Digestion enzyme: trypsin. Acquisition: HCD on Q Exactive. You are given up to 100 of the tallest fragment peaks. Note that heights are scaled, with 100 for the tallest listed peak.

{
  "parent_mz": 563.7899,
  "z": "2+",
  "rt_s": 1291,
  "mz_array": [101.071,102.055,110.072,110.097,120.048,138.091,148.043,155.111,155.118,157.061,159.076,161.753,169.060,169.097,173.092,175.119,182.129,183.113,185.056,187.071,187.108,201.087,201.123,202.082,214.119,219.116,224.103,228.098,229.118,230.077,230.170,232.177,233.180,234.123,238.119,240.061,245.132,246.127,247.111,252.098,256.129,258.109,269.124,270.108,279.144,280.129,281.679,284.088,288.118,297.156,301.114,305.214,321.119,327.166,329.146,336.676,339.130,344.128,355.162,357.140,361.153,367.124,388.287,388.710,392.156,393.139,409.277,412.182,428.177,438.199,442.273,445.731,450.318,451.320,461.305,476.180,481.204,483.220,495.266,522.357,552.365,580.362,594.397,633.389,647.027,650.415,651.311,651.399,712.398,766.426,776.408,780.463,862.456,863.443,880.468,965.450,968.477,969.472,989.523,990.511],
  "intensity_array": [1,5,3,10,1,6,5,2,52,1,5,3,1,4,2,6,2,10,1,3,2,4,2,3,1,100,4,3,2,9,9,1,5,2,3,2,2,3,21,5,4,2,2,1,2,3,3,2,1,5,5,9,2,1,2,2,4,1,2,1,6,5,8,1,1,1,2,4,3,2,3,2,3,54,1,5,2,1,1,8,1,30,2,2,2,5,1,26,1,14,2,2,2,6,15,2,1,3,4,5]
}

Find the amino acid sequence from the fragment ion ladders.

Converting the precursor at m/z 563.7899 (2+) to neutral mass gives 1125.565 Da.

y series (read from the C-terminus; start 19.018, water plus a proton):
y1 451.320: +432.302 = K(+304.21)
y2 580.362: +129.042 = E
y3 651.399: +71.037 = A
y4 766.426: +115.027 = D
y5 880.468: +114.042 = N
End of the y ladder to MH+: 246.10 = a gap that may be M(+15.99) + V (this step gives no order)

Start at 1.007 (a proton) and follow the b series from the N-terminus:
b2 247.111: +246.104 = a gap that may be M(+15.99) + V (this step gives no order)
b3 361.153: +114.042 = N
b4 476.180: +115.027 = D
How far from the last b ion to MH+ minus water? 632.38 = an unassigned stretch

These singly charged ions give only part of the sequence: <gap 246.104>NDAEK[+304.2071].

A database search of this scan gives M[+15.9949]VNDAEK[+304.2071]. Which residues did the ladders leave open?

Gap 246.104 -> M[+15.9949]V (246.104)
Total: 1125.566 Da calculated, 1125.565 Da from the precursor.

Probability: 0.99
Annotation:
451.320 → y_1
580.362 → y_2
651.399 → y_3
766.426 → y_4
880.468 → y_5
247.111 → b_2
361.153 → b_3
476.180 → b_4
633.389 → y_3-H2O
862.456 → y_5-H2O
863.443 → y_5-NH3
183.113 → b_2-CH4SO
297.156 → b_3-CH4SO
344.128 → b_3-NH3
412.182 → b_4-CH4SO
483.220 → b_5-CH4SO
120.048 → a_1
219.116 → a_2
159.076 → int. DA-CO
173.092 → int. AE-CO
187.071 → int. DA
201.087 → int. AE
202.082 → int. ND-CO
214.119 → int. VN
230.077 → int. ND
301.114 → int. NDA
329.146 → int. VND
102.055 → imm(E)
305.214 → cleaved tag